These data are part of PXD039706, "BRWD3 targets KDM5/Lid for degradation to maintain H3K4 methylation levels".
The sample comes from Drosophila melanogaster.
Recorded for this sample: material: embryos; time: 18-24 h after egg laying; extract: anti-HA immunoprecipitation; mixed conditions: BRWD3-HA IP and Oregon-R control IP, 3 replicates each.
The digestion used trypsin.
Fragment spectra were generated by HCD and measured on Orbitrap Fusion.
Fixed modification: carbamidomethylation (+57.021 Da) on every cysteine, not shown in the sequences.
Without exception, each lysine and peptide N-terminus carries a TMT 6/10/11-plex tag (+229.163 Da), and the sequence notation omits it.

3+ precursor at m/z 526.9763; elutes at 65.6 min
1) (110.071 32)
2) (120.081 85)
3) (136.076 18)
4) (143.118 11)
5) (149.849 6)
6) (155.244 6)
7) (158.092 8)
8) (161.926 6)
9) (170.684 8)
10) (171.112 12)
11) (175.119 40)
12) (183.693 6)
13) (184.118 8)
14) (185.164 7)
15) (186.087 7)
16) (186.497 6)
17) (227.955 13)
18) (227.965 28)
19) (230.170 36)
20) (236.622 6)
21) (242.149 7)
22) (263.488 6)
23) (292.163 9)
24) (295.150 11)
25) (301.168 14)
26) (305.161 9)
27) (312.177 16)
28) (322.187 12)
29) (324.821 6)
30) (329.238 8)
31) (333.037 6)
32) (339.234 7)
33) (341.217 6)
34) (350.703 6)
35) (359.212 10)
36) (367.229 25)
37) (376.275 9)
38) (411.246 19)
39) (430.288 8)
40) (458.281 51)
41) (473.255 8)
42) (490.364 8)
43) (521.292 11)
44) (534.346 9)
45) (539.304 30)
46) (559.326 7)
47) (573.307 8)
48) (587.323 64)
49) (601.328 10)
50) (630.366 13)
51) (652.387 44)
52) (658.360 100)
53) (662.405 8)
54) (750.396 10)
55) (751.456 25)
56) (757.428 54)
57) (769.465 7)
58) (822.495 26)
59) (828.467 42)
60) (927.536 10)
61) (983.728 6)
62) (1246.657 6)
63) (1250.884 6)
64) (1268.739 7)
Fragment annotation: 175.119 (y1 +R); 312.177 (y2 +H); 411.246 (y3 +V); 539.304 (y4 +Q); 652.387 (y5 +L); 751.456 (y6 +V); 822.495 (y7 +A); 329.238 (b1 +V); 458.281 (b2 +E); 587.323 (b3 +E); 658.360 (b4 +A); 757.428 (b5 +V); 828.467 (b6 +A); 927.536 (b7 +V); 158.092 (y1-NH3); 295.150 (y2-NH3); 521.292 (y4-H2O); 430.288 (a2); 559.326 (a3); 630.366 (a4); 143.118 (internal AV-CO); 171.112 (internal AV); 242.149 (internal LQ); 341.217 (internal VLQ); 110.071 (imm. H); 230.170 (tag ion)
Matches:
  VEEAVAVLQVHR: confident, 99%
Modified residues: only the fixed ones | Calculated monoisotopic mass: 1577.9092 Da | Error: -1.4 ppm | Share of listed intensity explained: 62% | Backbone bonds with an ion: 11 of 11 | Source protein: Polyadenylate-binding protein (pAbp, P21187) | Species: Drosophila melanogaster | Measured neutral mass: 1577.907 Da